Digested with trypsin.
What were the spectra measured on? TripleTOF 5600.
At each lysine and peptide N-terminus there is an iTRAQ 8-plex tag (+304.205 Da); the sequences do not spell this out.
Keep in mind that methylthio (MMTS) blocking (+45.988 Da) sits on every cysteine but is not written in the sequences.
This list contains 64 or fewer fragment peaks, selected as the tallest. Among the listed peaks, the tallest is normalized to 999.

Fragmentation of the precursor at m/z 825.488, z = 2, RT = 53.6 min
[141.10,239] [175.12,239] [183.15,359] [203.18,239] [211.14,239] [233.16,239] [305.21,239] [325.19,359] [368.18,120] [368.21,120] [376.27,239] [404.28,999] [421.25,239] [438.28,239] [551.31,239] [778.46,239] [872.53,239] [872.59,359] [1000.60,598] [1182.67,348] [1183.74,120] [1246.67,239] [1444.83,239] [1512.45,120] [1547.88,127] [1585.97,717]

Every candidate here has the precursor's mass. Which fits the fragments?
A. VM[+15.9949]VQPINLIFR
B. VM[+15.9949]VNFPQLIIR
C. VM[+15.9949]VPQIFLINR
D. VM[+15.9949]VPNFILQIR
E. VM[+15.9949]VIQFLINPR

Choice A (VM[+15.9949]VQPINLIFR). Series b and y, matched ions: 7 for A, 5 for B, 5 for C, 5 for D and 5 for E.

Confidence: secure, 99%
Fragment assignments: {"175.12": "y1", "305.21": "whole tag", "404.28": "b1", "551.31": "b2", "778.46": "b4", "872.53": "y7", "1000.60": "y8", "1246.67": "y10"}